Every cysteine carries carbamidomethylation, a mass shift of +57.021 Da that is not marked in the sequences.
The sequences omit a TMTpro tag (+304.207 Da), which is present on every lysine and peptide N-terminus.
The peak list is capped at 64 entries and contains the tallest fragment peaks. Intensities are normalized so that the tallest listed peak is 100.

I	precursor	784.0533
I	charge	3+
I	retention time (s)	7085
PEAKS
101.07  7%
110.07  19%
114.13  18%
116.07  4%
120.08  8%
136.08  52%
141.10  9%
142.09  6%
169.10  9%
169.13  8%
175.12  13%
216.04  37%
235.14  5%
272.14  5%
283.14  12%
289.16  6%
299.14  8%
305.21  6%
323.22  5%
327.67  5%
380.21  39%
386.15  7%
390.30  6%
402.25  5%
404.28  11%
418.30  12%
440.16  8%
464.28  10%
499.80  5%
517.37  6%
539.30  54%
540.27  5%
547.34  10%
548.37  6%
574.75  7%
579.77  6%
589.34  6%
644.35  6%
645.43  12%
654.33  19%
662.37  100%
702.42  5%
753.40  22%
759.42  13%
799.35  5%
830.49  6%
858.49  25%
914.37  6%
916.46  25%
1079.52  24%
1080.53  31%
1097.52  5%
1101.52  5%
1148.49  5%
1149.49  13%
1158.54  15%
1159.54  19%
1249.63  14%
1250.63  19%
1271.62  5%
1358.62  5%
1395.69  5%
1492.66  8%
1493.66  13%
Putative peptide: IEDPVY[+79.9663]GIYYVDHINR
Estimated confidence: confident
Close rivals: n/a
PTMs: phosphorylation on Y6
Molecular formula: C99[13C]7H158N23[15N]2O33P
Calculated monoisotopic mass: 2349.1367 Da
Matched intensity: 70%
Source protein: Membrane-associated guanylate kinase, WW and PDZ domain-containing protein 1 (MAGI1, Q96QZ7)
Residues: 368-383
Taxon: Homo sapiens
Precursor neutral mass: 2349.138 Da
Fragment assignments: 175.12 (y(1)); 289.16 (y(2)); 402.25 (y(3)); 539.30 (y(4)); 654.33 (y(5)); 327.67 (y(5)++); 753.40 (y(6)); 916.46 (y(7)); 1079.52 (y(8)); 540.27 (y(8)++); 1249.63 (y(10)); 1492.66 (y(11)); 418.30 (b(1)); 547.34 (b(2)); 662.37 (b(3)); 759.42 (b(4)); 858.49 (b(5)); 1101.52 (b(6)); 1158.54 (b(7)); 1271.62 (b(8)); 272.14 (y(2)-NH3); 644.35 (b(3)-H2O); 390.30 (a(1)); 830.49 (a(5)); 440.16 (internal-PVY[+79.9663]); 110.07 (imm H); 136.08 (imm Y); 216.04 (imm Y(ph)); 305.21 (cleaved tag); 1080.53 (y(8) M+1); 1159.54 (b(7) M+1); 1250.63 (y(10) M+1); 1493.66 (y(11) M+1)

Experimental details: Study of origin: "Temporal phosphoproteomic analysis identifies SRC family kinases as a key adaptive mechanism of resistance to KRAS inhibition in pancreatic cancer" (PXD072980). Derived from Homo sapiens. The sample: strain: Panc 04.03; material: pancreatic cancer cells. Digestion enzyme: trypsin. The peptide ions were fragmented by HCD; the mass spectrometer was Orbitrap Exploris 480.